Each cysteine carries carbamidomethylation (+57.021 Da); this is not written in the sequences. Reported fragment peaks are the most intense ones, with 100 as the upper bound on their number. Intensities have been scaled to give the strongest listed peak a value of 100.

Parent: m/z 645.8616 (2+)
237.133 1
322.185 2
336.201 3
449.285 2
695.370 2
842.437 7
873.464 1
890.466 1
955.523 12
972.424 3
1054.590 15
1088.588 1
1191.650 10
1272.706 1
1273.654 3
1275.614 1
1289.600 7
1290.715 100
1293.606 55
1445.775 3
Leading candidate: VHVIFNYK(+86.04)GK (confidence 0.85)
Chemical formula: C62H95N15O15; Calculated mass: 1289.7132 Da; Protein: Calreticulin (Calr, P14211); Position in protein: 144-153; Taxon: Mus musculus; Observed mass: 1289.709 Da; Order not fixed by the main ion series: N6-Y7, K8-K10
Peaks accounted for: 237.13 -> b2 | 336.20 -> b3 | 449.29 -> b4 | 695.37 -> y5 | 842.44 -> y6 | 873.46 -> b7 | 955.52 -> y7 | 1054.59 -> y8 | 1191.65 -> y9 | 1290.72 -> prec

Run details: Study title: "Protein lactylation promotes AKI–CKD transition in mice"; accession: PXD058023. The sample was obtained from Mus musculus. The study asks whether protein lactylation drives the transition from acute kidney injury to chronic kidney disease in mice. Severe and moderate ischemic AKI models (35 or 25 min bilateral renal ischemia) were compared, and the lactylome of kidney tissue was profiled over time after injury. Sample conditions: material: kidney. Proteins were digested with trypsin. These spectra were measured on timsTOF Pro. Fragment peaks have been charge-reduced to 1+ wherever their charge could be determined.